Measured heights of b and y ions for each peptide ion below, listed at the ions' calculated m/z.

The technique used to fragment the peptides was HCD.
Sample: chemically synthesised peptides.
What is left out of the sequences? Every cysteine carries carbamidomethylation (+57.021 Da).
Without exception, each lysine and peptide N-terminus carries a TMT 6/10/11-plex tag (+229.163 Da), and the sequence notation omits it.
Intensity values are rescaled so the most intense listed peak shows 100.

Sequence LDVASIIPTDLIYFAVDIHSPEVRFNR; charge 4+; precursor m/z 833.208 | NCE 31
mass=175.119 | h=7 | id=y1
mass=343.254 | h=4 | id=b1
mass=557.350 | h=4 | id=b3
mass=571.297 | h=4 | id=y9^2
mass=627.839 | h=14 | id=y10^2
mass=685.352 | h=5 | id=y11^2
mass=715.419 | h=39 | id=b5
mass=734.886 | h=9 | id=y12^2
mass=770.405 | h=18 | id=y13^2
mass=797.081 | h=19 | id=y20^3
mass=828.503 | h=65 | id=b6
mass=834.776 | h=4 | id=y21^3
mass=843.939 | h=27 | id=y14^2
mass=925.471 | h=47 | id=y15^2
mass=941.587 | h=58 | id=b7
mass=982.013 | h=27 | id=y16^2
mass=1038.555 | h=15 | id=y17^2
mass=1096.068 | h=12 | id=y18^2
mass=1146.592 | h=12 | id=y19^2
mass=1195.119 | h=100 | id=y20^2
mass=1251.661 | h=5 | id=y21^2
mass=1254.670 | h=11 | id=y10
mass=1255.691 | h=8 | id=b21^2
mass=1367.798 | h=4 | id=b11

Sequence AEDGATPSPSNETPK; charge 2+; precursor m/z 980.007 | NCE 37
mass=301.207 | h=13 | id=b1
mass=376.276 | h=14 | id=y1
mass=430.250 | h=15 | id=b2
mass=473.328 | h=100 | id=y2
mass=545.277 | h=62 | id=b3
mass=574.376 | h=20 | id=y3
mass=593.319 | h=2 | id=y9^2
mass=602.298 | h=14 | id=b4
mass=673.335 | h=34 | id=b5
mass=703.419 | h=6 | id=y4
mass=774.383 | h=43 | id=b6
mass=817.462 | h=5 | id=y5
mass=871.436 | h=2 | id=b7
mass=904.494 | h=2 | id=y6
mass=958.468 | h=17 | id=b8
mass=1001.547 | h=20 | id=y7
mass=1088.578 | h=3 | id=y8
mass=1142.553 | h=2 | id=b10
mass=1185.631 | h=22 | id=y9
mass=1256.596 | h=3 | id=b11
mass=1286.679 | h=4 | id=y10
mass=1385.638 | h=5 | id=b12
mass=1414.738 | h=7 | id=y12
mass=1486.686 | h=4 | id=b13
mass=1529.765 | h=1 | id=y13

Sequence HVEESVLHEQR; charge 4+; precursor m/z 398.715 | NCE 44
mass=175.119 | h=28 | id=y1
mass=184.118 | h=14 | id=b1^2
mass=233.652 | h=2 | id=b2^2
mass=285.143 | h=24 | id=y4^2
mass=298.174 | h=13 | id=b3^2
mass=303.178 | h=42 | id=y2
mass=341.685 | h=5 | id=y5^2
mass=362.695 | h=10 | id=b4^2
mass=367.229 | h=100 | id=b1
mass=406.211 | h=5 | id=b5^2
mass=432.220 | h=29 | id=y3
mass=466.298 | h=17 | id=b2
mass=569.279 | h=30 | id=y4
mass=595.340 | h=9 | id=b3
mass=682.363 | h=16 | id=y5
mass=724.383 | h=6 | id=b4
mass=781.432 | h=3 | id=y6
mass=811.415 | h=6 | id=b5
mass=868.464 | h=3 | id=y7
mass=910.483 | h=1 | id=b6